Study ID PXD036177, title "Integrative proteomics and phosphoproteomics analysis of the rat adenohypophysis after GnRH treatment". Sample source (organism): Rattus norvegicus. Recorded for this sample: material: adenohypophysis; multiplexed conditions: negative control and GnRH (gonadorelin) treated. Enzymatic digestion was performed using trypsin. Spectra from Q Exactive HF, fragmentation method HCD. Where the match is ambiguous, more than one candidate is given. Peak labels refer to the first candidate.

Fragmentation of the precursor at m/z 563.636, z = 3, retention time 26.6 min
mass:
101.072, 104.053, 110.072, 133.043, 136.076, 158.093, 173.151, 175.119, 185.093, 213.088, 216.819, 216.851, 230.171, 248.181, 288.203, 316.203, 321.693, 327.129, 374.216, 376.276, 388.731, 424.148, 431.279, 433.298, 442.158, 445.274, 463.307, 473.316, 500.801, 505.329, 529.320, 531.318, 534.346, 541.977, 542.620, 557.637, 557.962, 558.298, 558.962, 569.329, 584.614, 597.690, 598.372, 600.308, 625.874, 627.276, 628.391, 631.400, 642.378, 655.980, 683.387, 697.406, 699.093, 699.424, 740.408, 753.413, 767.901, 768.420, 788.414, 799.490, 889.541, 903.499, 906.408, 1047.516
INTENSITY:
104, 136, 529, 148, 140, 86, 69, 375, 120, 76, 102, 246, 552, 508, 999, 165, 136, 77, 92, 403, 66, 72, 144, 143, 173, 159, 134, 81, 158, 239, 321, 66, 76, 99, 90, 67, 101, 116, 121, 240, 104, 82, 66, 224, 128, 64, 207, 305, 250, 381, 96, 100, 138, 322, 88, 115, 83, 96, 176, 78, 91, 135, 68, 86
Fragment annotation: 376.276 is y1, 642.378 is y3, 321.693 is y3 2+, 529.320 is b3, 628.391 is b4, 788.414 is b5, 1047.516 is b7, 753.413 is y4-NH3, 557.637 is parent-H2O 3+, 557.962 is parent-NH3 3+, 101.072 is immonium Q, 104.053 is immonium M, 110.072 is immonium H, 133.043 is immonium C(cam), 230.171 is tag ion, 558.298 is parent-NH3 3+ 13C
Possible identities:
- [TMT6plex]-DAIVC[Carbamidomethyl]MQHEK[TMT6plex], 95%
Mods: a TMT 6/10/11-plex tag on the N-terminus, carbamidomethylation on C5 and a TMT 6/10/11-plex tag on K10; Formula: C66[13C]8H123N17[15N]2O21S2; Monoisotopic mass: 1687.8791 Da; Intensity explained: 31%; Backbone bonds with an ion: 5 of 9; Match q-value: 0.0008; Precursor neutral mass: 1687.886 Da